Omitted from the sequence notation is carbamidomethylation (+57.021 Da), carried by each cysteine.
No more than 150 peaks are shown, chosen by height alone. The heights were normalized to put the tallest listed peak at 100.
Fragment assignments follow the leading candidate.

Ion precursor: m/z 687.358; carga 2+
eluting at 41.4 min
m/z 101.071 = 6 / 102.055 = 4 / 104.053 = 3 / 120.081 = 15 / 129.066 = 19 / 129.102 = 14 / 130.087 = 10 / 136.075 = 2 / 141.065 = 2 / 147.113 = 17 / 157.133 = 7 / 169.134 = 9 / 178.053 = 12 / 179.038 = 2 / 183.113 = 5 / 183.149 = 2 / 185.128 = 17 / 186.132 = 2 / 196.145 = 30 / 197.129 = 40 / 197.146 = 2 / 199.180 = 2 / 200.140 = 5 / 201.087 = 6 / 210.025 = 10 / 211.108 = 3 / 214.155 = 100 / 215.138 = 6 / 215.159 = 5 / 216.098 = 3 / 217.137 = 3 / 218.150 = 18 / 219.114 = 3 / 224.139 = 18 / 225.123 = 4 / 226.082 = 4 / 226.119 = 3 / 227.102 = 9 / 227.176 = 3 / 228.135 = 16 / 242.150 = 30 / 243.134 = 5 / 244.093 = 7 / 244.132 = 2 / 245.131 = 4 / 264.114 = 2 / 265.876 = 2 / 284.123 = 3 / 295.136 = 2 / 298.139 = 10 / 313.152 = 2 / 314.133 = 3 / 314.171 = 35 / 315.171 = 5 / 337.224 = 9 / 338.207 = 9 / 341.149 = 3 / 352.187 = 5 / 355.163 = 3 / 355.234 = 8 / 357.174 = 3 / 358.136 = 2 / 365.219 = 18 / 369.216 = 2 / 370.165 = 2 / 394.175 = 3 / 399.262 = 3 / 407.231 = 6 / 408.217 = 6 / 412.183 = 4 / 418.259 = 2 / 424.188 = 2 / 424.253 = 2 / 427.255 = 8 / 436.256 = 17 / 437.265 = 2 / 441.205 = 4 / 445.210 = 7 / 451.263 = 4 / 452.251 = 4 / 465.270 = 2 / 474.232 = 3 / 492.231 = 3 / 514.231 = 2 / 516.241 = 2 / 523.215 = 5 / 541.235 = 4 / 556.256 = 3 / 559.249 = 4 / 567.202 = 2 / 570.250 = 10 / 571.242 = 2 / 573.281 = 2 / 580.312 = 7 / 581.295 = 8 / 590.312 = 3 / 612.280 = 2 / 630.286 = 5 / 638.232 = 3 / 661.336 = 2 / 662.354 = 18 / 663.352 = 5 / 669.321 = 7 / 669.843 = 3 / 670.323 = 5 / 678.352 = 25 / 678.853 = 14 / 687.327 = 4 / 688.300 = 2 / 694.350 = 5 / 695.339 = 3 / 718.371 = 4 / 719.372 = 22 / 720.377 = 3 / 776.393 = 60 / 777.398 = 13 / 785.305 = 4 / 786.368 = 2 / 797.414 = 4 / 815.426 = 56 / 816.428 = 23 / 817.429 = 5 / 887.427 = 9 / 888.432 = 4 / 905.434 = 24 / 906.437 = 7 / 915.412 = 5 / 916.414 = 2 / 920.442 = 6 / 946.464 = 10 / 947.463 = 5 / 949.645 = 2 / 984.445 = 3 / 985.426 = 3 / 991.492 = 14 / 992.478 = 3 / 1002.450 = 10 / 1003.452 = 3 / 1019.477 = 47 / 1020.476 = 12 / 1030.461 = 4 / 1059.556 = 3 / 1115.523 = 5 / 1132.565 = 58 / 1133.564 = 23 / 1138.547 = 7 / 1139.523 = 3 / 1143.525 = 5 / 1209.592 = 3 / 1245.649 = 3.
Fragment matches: 147.113 [y1+], 218.150 [y2+], 365.219 [y3+], 436.256 [y4+], 662.354 [y6+], 719.372 [y7+], 776.393 [y8+], 905.434 [y9+], 1019.477 [y10+], 1132.565 [y11+], 1245.649 [y12+], 242.150 [b2+], 355.234 [b3+], 129.102 [y1-H2O+], 130.087 [y1-NH3+], 200.140 [y2-H2O+], 887.427 [y9-H2O+], 1002.450 [y10-NH3+], 224.139 [b2-H2O+], 225.123 [b2-NH3+], 337.224 [b3-H2O+], 338.207 [b3-NH3+], 451.263 [b4-H2O+], 452.251 [b4-NH3+], 580.312 [b5-H2O+], 581.295 [b5-NH3+], 694.350 [b7-H2O+], 695.339 [b7-NH3+], 920.442 [b9-H2O+], 991.492 [b10-H2O+], 992.478 [b10-NH3+], 1138.547 [b11-H2O+], 1209.592 [b12-H2O+], 101.071 [a1+], 214.155 [a2+], 678.352 [prec-H2O++], 199.180 [internal IL-CO], 201.087 [internal EA], 216.098 [internal NE-CO], 219.114 [internal AF], 226.082 [internal NE-H2O], 227.102 [internal PE], 227.176 [internal IL], 228.135 [internal LN], 244.093 [internal NE], 284.123 [internal GPE], 298.139 [internal PEA], 341.149 [internal EGGP], 355.163 [internal GPEA], 358.136 [internal NEGG], 445.210 [internal PEAF], 102.055 [Imm-E], 120.081 [Imm-F], 215.159 [a2+ iso1], 663.352 [y6+ iso1], 678.853 [prec-H2O++ iso1], 720.377 [y7+ iso1], 777.398 [y8+ iso1], 888.432 [y9-H2O+ iso1], 906.437 [y9+ iso1], 1003.452 [y10-NH3+ iso1], 1020.476 [y10+ iso1], 1133.564 [y11+ iso1]
Match: QILNEGGPEAFAK - 0.99
Modified residues: none | Formula: C61H96N16O20 | Calculated mass: 1372.6987 Da | Intensity explained: 61% | Cleavages seen: 11 of 12 | Order not shown by the fragments: P8-E9

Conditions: The proteins had been digested by trypsin. For these measurements the instrument was Q Exactive and fragmentation was done by HCD.